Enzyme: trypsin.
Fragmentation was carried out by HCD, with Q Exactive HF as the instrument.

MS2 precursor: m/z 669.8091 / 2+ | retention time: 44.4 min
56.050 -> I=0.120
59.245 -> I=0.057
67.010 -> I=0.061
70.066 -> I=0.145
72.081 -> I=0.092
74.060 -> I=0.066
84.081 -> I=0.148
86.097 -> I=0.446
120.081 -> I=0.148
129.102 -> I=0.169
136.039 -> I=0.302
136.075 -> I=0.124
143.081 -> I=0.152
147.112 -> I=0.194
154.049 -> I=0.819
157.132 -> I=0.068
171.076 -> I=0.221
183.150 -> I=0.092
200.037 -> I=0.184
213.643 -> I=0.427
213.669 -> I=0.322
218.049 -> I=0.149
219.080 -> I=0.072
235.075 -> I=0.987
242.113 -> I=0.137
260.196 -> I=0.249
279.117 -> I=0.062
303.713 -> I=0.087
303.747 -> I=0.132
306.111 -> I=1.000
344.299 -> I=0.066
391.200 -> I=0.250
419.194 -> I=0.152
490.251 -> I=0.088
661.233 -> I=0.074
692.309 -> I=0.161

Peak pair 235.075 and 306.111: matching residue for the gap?
For a gap of 71.036, the match is alanine (A), with residue mass 71.037.

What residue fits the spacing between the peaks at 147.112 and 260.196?
The match is leucine or isoleucine (L/I): gap 113.084, residue mass 113.084.

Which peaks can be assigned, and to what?
Imm-K-NH3 84.08
Imm-L/I 86.10
y1-H2O 129.10
y1 147.11
b2-CH4SO 171.08
M[Oxidation]A internal 219.08
b2 235.08
b3-CH4SO 242.11
y2 260.20
b3 306.11
a4 391.20
b4 419.19
y4 490.25
y6 692.31

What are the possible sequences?
SM[Oxidation]AIIDSDDDLK - 99%

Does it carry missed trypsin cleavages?
Missed cleavages: none.

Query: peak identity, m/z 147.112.
It is y1 at m/z 147.112: the last residue (K), charge 1+.

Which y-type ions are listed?
y1, y2, y4 and y6.

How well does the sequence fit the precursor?
The error is +1.2 ppm, given a calculated m/z of 669.8083.